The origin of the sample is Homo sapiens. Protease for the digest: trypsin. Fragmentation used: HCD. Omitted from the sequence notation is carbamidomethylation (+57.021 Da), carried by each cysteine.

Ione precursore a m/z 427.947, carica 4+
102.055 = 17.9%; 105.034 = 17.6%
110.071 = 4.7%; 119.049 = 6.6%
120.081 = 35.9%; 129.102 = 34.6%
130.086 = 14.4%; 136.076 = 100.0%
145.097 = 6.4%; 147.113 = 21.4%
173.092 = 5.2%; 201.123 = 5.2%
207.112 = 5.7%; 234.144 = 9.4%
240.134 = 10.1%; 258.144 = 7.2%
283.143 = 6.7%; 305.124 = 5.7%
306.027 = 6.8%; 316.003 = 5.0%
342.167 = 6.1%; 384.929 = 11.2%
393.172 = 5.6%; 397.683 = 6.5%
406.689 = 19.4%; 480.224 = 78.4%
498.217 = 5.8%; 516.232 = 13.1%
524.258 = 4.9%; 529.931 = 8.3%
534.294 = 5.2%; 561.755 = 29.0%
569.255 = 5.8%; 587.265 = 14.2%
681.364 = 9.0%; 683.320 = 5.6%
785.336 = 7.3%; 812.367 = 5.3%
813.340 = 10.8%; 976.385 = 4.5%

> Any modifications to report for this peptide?
No modification to report.

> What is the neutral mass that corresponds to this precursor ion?
Multiplying (m/z − 1.00728) by 4 gives a neutral mass of 1707.759 Da.

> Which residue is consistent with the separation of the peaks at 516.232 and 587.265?
The residue mass of alanine (A) is 71.037, which matches the gap of 71.033.

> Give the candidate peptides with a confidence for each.
1. KEEEAYFERCGYK | 0.99

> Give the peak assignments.
102.06 [immonium E], 120.08 [immonium F], 129.10 [y1-H2O], 130.09 [y1-NH3], 136.08 [immonium Y], 147.11 [y1], 240.13 [b2-H2O], 258.14 [b2], 342.17 [y5++], 397.68 [y6-H2O++], 406.69 [y6++], 480.22 [y7++], 498.22 [b4-H2O], 516.23 [b4], 561.76 [y8++], 569.26 [b5-H2O], 587.27 [b5], 812.37 [y6]

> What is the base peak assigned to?
m/z 136.076, ion immonium Y, the immonium ion of tyrosine.

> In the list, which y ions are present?
y1, y5, y6, y7 and y8.